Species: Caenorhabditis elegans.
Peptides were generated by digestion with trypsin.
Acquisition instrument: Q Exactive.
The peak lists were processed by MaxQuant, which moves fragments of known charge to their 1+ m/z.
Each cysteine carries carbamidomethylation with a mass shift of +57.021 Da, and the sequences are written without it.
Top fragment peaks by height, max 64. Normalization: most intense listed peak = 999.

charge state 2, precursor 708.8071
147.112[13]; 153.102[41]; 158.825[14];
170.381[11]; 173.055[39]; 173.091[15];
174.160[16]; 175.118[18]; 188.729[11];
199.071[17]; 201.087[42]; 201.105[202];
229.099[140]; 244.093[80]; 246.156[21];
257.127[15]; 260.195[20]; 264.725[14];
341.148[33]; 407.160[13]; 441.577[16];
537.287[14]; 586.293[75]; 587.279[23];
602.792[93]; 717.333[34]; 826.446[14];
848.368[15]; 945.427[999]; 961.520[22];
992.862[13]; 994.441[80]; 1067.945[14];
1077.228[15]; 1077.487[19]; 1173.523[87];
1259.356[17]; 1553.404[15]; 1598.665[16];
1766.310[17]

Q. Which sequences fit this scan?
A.
#1 DGAPMPMMPNEAR, near certain, 99%

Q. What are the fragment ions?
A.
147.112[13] ?; 153.102[41] ?; 158.825[14] ?;
170.381[11] ?; 173.055[39] b2+; 173.091[15] int EA-CO;
174.160[16] ?; 175.118[18] y1+; 188.729[11] ?;
199.071[17] ?; 201.087[42] int EA; 201.105[202] int PM-CO;
229.099[140] int PM; 244.093[80] b3+; 246.156[21] y2+;
257.127[15] ?; 260.195[20] ?; 264.725[14] ?;
341.148[33] b4+; 407.160[13] ?; 441.577[16] ?;
537.287[14] ?; 586.293[75] y5+; 587.279[23] ?;
602.792[93] ?; 717.333[34] y6+; 826.446[14] ?;
848.368[15] y7+; 945.427[999] y8+; 961.520[22] ?;
992.862[13] ?; 994.441[80] ?; 1067.945[14] ?;
1077.228[15] ?; 1077.487[19] ?; 1173.523[87] y10+;
1259.356[17] ?; 1553.404[15] ?; 1598.665[16] ?;
1766.310[17] ?

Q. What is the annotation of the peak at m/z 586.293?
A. The ion observed at m/z 586.293 is y5+. It represents the last 5 residues (PNEAR), charge 1+.

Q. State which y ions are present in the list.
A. y1, y2, y5, y6, y7, y8 and y10.